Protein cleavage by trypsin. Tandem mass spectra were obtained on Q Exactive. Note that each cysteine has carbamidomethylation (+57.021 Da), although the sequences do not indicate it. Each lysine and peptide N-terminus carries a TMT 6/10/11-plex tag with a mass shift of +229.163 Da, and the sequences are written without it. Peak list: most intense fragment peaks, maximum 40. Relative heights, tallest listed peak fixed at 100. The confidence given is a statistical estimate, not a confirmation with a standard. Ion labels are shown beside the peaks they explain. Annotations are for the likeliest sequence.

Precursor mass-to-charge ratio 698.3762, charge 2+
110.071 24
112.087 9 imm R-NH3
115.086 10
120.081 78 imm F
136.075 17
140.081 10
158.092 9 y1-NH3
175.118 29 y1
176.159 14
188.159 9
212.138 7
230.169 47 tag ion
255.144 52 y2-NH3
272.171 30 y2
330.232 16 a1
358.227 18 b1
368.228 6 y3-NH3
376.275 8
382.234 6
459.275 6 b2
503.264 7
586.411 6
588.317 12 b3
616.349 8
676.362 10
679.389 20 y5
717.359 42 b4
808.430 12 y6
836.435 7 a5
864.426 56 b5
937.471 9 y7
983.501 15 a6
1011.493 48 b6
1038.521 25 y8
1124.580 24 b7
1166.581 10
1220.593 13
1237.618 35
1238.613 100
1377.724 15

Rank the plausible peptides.
QTEEFFLPR
Confidence: 99%
Alternative assignments: n/a

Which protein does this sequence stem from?
Glutamine-dependent NAD(+) synthetase (NEMVEDRAFT_v1g173435, A7SR86), residues 137 to 145.

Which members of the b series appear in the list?
b1, b2, b3, b4, b5, b6 and b7.

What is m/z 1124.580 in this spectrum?
The identity of the m/z 1124.580 peak is b7: the first 7 residues (QTEEFFL), charge 1+.

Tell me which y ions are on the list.
y1, y2, y5, y6, y7 and y8.